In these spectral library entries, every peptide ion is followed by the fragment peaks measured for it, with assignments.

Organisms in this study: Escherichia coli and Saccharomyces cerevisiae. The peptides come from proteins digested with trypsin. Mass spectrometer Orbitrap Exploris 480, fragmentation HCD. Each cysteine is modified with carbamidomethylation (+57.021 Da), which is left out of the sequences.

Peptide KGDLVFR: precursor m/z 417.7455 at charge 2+
120.081/0.07 <imm F>
129.102/0.62
130.086/0.12
143.118/0.11
147.113/0.29
159.092/0.15
170.060/0.07
175.119/0.36 <y1>
186.123/0.06 <b2>
190.065/0.11
197.129/0.29
201.033/0.16
201.123/0.15
202.082/0.06
215.139/0.21
218.059/0.11
225.124/0.09
228.134/0.22
229.119/0.08
244.105/0.06
261.156/0.13
278.154/0.18
305.161/0.10 <y2-NH3>
322.188/0.07 <y2>
341.215/0.15
362.204/0.29
383.181/0.06
391.238/0.15
409.233/0.24 <p-NH3²⁺>
421.257/0.10 <y3>
475.288/0.09
488.219/0.06
534.340/0.34 <y4>
590.309/0.09
591.314/0.13
618.364/0.41
648.251/0.05
649.367/0.21 <y5>
706.389/1.00 <y6>
716.370/0.09
Confidence: high

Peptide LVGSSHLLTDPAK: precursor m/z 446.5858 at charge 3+
120.081/0.10
129.102/0.19 <y1-H2O>
130.086/0.16 <y1-NH3>
141.102/0.09 <PA-CO internal>
145.098/0.14
147.113/0.39 <y1>
169.098/0.09 <PA internal>
173.092/0.06
175.118/0.05
185.165/0.96 <a2>
187.144/0.10
213.160/0.17 <b2>
217.136/0.11
218.150/0.17 <y2>
315.203/1.00 <y3>
341.157/0.09
369.151/0.17 <GSSH internal>
424.708/0.09
454.238/0.10
482.235/0.20
531.274/0.07 <y5>
534.795/0.05 <y10²⁺>
551.295/0.05
554.296/0.06 <y11-H2O²⁺>
563.298/0.33 <y11²⁺>
577.301/0.05
580.308/0.11
581.299/0.08 <b6>
582.302/0.10
595.321/0.14
612.834/0.15 <y12²⁺>
631.342/0.05
644.356/0.20 <y6>
690.366/0.05
694.382/0.05 <b7>
757.447/0.13 <y7>
777.387/0.07
793.397/0.05
811.394/0.34
910.460/0.11
Confidence: high

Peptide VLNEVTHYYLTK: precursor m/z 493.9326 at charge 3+
129.102/0.21 <y1-H2O>
130.086/0.17 <y1-NH3>
147.113/0.28 <y1>
171.149/0.11
183.113/0.07 <VT-H2O internal>
185.165/1.00 <a2>
199.071/0.06
201.124/0.09 <VT internal>
213.160/0.21 <b2>
216.098/0.23 <NE-CO internal>
226.082/0.11 <NE-H2O internal>
228.134/0.14 <LN internal>
230.149/0.09 <y2-H2O>
244.093/0.39 <NE internal>
248.161/0.29 <y2>
343.161/0.11 <NEV internal>
357.176/0.11 <LNE internal>
361.244/0.09 <y3>
402.175/0.06 <THY internal>
412.719/0.09 <y6²⁺>
463.241/0.11 <y7²⁺>
512.776/0.09 <y8²⁺>
524.308/0.14 <y4>
565.240/0.07 <THYY internal>
568.292/0.08 <y9-H2O²⁺>
577.292/0.10
625.807/0.12 <y10-NH3²⁺>
634.320/0.26 <y10²⁺>
678.329/0.06
687.372/0.20 <y5>
690.861/0.16 <y11²⁺>
744.330/0.08
788.451/0.12
824.430/0.21 <y6>
875.420/0.06
907.400/0.10
925.478/0.40 <y7>
1020.469/0.08
1024.540/0.18 <y8>
1153.594/0.08 <y9>
Confidence: high